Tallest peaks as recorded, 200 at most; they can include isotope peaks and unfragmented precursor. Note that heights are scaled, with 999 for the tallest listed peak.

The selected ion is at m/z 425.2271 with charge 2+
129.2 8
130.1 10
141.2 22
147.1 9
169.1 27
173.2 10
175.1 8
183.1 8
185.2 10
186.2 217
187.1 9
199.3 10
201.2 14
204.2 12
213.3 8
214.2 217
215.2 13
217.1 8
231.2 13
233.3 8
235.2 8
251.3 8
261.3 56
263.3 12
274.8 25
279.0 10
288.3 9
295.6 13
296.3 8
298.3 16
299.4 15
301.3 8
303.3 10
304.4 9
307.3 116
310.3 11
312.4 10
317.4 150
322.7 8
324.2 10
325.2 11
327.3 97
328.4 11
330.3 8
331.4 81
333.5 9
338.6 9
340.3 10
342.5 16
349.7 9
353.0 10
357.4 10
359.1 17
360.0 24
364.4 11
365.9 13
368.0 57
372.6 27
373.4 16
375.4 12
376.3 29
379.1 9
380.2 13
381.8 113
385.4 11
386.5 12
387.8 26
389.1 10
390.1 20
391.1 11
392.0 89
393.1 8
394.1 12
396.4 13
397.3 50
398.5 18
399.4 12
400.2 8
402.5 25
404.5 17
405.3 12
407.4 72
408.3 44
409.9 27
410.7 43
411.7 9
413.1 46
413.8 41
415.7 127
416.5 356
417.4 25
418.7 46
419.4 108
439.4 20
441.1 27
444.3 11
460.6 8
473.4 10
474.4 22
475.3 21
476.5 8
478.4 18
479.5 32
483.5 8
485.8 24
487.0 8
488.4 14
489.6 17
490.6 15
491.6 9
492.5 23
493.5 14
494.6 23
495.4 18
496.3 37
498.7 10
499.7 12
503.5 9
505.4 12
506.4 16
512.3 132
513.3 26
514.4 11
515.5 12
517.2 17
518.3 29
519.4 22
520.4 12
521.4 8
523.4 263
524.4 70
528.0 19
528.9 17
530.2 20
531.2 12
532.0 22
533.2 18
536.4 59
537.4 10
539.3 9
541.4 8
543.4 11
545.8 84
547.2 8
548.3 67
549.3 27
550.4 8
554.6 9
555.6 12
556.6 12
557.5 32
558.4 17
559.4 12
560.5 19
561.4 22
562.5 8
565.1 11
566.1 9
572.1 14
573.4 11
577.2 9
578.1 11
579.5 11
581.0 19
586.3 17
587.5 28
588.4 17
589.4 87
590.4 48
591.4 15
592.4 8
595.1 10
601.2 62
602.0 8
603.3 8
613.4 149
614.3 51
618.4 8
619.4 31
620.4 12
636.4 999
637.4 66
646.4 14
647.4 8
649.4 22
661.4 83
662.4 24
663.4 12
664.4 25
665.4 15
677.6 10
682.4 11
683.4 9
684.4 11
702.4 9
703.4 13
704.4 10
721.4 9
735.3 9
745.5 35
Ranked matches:
  NVLFDNK | very strong
Formula: C38H60N10O12
Theoretical neutral mass: 848.4392 Da
Precursor error: +0.5 ppm
Matched intensity: 37%
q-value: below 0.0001
Measured neutral mass: 848.440 Da
Order not shown by the fragments: N1-V2, N6-K7
Identified fragments: 186.2: a2, 214.2: b2, 261.3: y2, 327.3: b3, 376.3: y3, 416.5: parent-18^2, 474.4: b4, 523.4: y4, 524.4: y4 13C, 561.4: a5, 589.4: b5, 636.4: y5, 637.4: y5 13C

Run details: The origin of the sample is Magallana gigas. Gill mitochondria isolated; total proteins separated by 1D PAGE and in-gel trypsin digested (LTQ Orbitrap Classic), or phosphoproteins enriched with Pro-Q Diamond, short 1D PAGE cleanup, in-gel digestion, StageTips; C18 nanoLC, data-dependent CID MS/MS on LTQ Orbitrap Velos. Recorded for this sample: material: gill mitochondria; extract: phosphoprotein-enriched mitochondrial proteins. enzyme=trypsin. Fragment masses are of low resolution, good to about 0.5 m/z.